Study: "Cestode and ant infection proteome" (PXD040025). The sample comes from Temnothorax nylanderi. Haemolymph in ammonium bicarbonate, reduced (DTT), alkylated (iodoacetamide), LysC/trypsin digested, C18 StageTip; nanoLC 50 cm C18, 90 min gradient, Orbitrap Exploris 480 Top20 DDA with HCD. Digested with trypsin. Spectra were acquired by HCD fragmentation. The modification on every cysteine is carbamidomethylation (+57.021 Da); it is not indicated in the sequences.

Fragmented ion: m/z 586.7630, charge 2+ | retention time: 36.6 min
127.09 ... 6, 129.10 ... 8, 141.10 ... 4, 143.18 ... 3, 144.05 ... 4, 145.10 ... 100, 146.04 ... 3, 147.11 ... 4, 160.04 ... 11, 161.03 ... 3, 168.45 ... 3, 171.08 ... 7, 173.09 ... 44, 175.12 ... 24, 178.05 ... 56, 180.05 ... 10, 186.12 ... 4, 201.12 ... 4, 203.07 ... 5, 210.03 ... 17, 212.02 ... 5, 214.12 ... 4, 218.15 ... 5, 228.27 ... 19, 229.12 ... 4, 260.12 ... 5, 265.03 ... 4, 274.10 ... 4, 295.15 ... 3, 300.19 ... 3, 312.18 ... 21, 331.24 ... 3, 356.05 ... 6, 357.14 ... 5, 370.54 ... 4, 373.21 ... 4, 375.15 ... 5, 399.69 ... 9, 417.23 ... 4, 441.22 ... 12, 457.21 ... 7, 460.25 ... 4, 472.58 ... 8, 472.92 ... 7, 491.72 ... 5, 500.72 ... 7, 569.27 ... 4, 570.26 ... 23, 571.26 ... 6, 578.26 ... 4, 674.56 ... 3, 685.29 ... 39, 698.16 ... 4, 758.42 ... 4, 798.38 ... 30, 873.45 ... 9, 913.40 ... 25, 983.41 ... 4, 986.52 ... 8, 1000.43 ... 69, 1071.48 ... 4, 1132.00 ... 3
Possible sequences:
* TASDLDEEHR (99%)
Chemical formula: C46H73N15O21 | Theoretical neutral mass: 1171.5105 Da | Error: +0.8 ppm | Share of listed intensity explained: 63% | Bonds covered: 9 of 9 | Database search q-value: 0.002 | Observed mass: 1171.511 Da
Peak labels: 175.12 (y1+), 312.18 (y2+), 441.22 (y3+), 570.26 (y4+), 685.29 (y5+), 798.38 (y6+), 399.69 (y6++), 913.40 (y7+), 457.21 (y7++), 1000.43 (y8+), 500.72 (y8++), 1071.48 (y9+), 173.09 (b2+), 260.12 (b3+), 375.15 (b4+), 295.15 (y2-NH3+), 983.41 (y8-NH3+), 491.72 (y8-H2O++), 357.14 (b4-H2O+), 145.10 (a2+), 201.12 (DL-CO internal), 203.07 (SD internal), 229.12 (DL internal), 274.10 (ASD internal)